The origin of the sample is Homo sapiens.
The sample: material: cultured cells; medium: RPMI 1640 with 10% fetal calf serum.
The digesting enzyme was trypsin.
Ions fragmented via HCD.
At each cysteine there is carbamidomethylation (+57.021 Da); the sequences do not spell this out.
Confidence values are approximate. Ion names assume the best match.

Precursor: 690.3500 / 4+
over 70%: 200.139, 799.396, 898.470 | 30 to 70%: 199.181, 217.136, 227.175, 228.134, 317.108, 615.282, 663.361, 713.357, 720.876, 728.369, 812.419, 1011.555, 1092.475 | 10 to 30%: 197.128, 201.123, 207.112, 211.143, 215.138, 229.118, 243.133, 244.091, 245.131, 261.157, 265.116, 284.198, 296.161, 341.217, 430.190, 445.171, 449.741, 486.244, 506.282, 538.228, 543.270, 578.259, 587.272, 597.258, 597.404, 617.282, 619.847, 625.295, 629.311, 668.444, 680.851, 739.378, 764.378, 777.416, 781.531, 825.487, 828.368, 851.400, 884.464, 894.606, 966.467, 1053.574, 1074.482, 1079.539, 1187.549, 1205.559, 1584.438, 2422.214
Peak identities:
898.47: y8
799.40: y7
1011.56: y9
217.14: a2
228.13: int. GGI
615.28: y5
1092.48: b9
720.88: y14++
728.37: y6
199.18: int. IL-CO
317.11: int. DSGG
663.36: y13++
227.18: int. IL
229.12: int. LD
245.13: b2
201.12: int. LD-CO
619.85: y12++
215.14: int. TI
777.42: y15++
243.13: int. LE
1074.48: b9-H2O
1205.56: b10
1187.55: b10-H2O
341.22: int. GGII
449.74: y8++
828.37: b7
486.24: y4
197.13: int. TI-H2O
506.28: y9++
284.20: int. GII
265.12: int. YT
Hits:
1) MLEGPHYYTILDSGGIIVAIEHSSR [confident]
Elemental formula: C123H192N32O38S | Monoisotopic mass: 2757.3796 Da | Precursor error: -3.2 ppm | Cleavages seen: 13 of 24 | Protein match: Sortilin (SORT1, Q99523) | Protein positions: 518-542 | Neutral mass: 2757.371 Da | Residues whose order the peaks leave open: M1-L2, E3-Y7, Y8-T9, G14-I16, H22-R25